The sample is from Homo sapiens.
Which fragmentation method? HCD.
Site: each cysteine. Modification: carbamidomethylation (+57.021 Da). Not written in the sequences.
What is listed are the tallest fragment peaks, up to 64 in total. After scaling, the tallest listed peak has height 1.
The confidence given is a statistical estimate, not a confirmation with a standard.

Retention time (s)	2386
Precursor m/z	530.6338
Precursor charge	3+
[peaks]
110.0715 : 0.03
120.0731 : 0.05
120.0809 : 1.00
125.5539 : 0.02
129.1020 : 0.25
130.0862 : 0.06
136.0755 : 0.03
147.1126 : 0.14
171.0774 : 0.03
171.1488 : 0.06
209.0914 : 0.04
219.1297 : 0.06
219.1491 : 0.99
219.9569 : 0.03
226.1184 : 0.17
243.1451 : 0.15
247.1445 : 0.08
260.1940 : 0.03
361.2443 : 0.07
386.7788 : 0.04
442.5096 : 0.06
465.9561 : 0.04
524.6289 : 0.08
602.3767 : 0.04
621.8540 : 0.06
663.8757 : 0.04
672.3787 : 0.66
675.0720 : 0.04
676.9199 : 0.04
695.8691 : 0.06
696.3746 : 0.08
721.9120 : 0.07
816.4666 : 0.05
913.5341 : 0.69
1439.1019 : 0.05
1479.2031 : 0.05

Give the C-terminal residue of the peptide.
K = lysine.

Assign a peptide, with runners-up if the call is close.
FVTSNKPDLQVTIK, probability 0.99

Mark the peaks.
imm(F) 120.08, y1-H2O 129.10, y1-NH3 130.09, y1 147.11, a2 219.15, int. NK 243.15, b2 247.14, y2 260.19, y3 361.24, precursor-H2O³⁺ 524.63, y11²⁺ 621.85, y12²⁺ 672.38, y13²⁺ 721.91, y8 913.53

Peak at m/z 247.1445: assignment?
The signal at m/z 247.1445 is annotated b2: the first 2 residues (FV), charge 1+.

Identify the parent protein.
Interferon regulatory factor 2 (IRF2, P14316), residues 280 to 293.

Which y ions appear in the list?
y1, y2, y3, y8, y11, y12 and y13.

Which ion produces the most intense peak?
At m/z 120.0809 the ion is imm(F), which denotes the immonium ion of phenylalanine.